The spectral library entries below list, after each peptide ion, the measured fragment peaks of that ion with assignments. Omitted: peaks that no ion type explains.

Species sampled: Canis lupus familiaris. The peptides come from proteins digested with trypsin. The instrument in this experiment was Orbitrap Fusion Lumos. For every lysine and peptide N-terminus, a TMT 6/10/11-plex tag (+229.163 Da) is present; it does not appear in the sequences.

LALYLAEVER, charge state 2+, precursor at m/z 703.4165
[
pic 175.12 / 69 "y1"
pic 201.09 / 11 "int. AE"
pic 230.17 / 100 "tag ion"
pic 287.13 / 18 "y2-17"
pic 315.26 / 53 "a1"
pic 343.25 / 36 "b1"
pic 386.30 / 11 "a2"
pic 403.23 / 28 "y3"
pic 414.29 / 48 "b2"
pic 527.37 / 69 "b3"
pic 690.44 / 76 "b4"
pic 803.53 / 52 "b5"
pic 874.56 / 35 "b6"
pic 879.45 / 18 "y7"
pic 992.55 / 35 "y8"
pic 1003.60 / 63 "b7"
pic 1063.58 / 95 "y9"
]
Conf.: secure, 99%

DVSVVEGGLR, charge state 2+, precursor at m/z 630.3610
[
pic 158.09 / 18 "y1-17"
pic 175.12 / 67 "y1"
pic 230.17 / 95 "tag ion"
pic 271.18 / 11 "y2-17"
pic 288.20 / 12 "y2"
pic 345.20 / 63 "b1"
pic 385.22 / 25 "y4-17"
pic 402.25 / 100 "y4"
pic 416.27 / 18 "a2"
pic 444.27 / 28 "b2"
pic 531.30 / 67 "b3"
pic 612.36 / 23 "b4-18"
pic 613.33 / 9 "y6-17"
pic 621.35 / 15 "prec-18^2+"
pic 729.43 / 65 "b5"
pic 816.46 / 56 "y8"
pic 858.48 / 37 "b6"
pic 915.52 / 88 "y9"
pic 972.52 / 54 "b8"
]
Conf.: secure, 99%

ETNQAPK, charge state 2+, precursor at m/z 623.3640
[
pic 230.17 / 62 "tag ion"
pic 331.22 / 12 "a1"
pic 359.21 / 26 "b1"
pic 376.28 / 13 "y1"
pic 460.26 / 11 "b2"
pic 473.33 / 100 "y2"
pic 544.37 / 22 "y3"
pic 574.30 / 15 "b3"
pic 672.43 / 8 "y4"
pic 674.37 / 13 "a4"
pic 702.36 / 51 "b4"
pic 745.40 / 9 "a5"
pic 773.40 / 57 "b5"
pic 786.47 / 9 "y5"
pic 887.51 / 24 "y6"
]
Conf.: secure, 99%

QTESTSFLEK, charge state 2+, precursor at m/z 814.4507
[
pic 230.17 / 100 "tag ion"
pic 330.23 / 18 "a1"
pic 358.23 / 39 "b1"
pic 376.28 / 52 "y1"
pic 459.28 / 15 "b2"
pic 505.32 / 24 "y2"
pic 560.33 / 5 "a3"
pic 588.32 / 21 "b3"
pic 618.41 / 19 "y3"
pic 675.35 / 13 "b4"
pic 748.41 / 5 "a5"
pic 765.48 / 14 "y4"
pic 776.40 / 15 "b5"
pic 845.42 / 11 "b6-18"
pic 852.51 / 13 "y5"
pic 863.44 / 27 "b6"
pic 953.56 / 6 "y6"
pic 982.51 / 11 "a7"
pic 992.50 / 11 "b7-18"
pic 1010.50 / 20 "b7"
pic 1040.59 / 12 "y7"
pic 1123.59 / 20 "b8"
pic 1169.63 / 13 "y8"
pic 1252.64 / 18 "b9"
pic 1270.68 / 31 "y9"
]
Conf.: secure, 99%

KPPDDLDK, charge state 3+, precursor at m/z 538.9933
[
pic 230.17 / 100 "tag ion"
pic 294.22 / 17 "b1^2+"
pic 376.28 / 81 "y1"
pic 425.17 / 7 "int. PPDD"
pic 491.31 / 18 "y2"
pic 506.30 / 43 "b5^2+"
pic 587.43 / 35 "b1"
pic 604.39 / 30 "y3"
pic 653.28 / 12 "int. PPDDLD"
pic 719.41 / 26 "y4"
pic 834.44 / 13 "y5"
pic 896.56 / 40 "b4"
pic 931.50 / 8 "y6"
pic 1028.55 / 95 "y7"
pic 1239.70 / 15 "b7"
]
Conf.: secure, 99%

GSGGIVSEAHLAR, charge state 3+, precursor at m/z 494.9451
[
pic 110.07 / 25 "imm(H)"
pic 158.09 / 9 "y1-17"
pic 175.12 / 59 "y1"
pic 230.17 / 37 "tag ion"
pic 246.15 / 12 "y2"
pic 248.65 / 10 "y4^2+"
pic 251.15 / 14 "int. HL"
pic 359.24 / 27 "y3"
pic 374.22 / 8 "b2"
pic 425.18 / 8 "int. SEAH"
pic 431.25 / 12 "b3"
pic 460.27 / 18 "a4"
pic 488.27 / 100 "b4"
pic 567.33 / 22 "y5"
pic 573.36 / 54 "a5"
pic 601.35 / 68 "b5"
pic 696.38 / 19 "y6"
pic 700.42 / 10 "b6"
pic 783.41 / 54 "y7"
pic 787.46 / 12 "b7"
pic 882.48 / 14 "y8"
]
Conf.: secure, 99%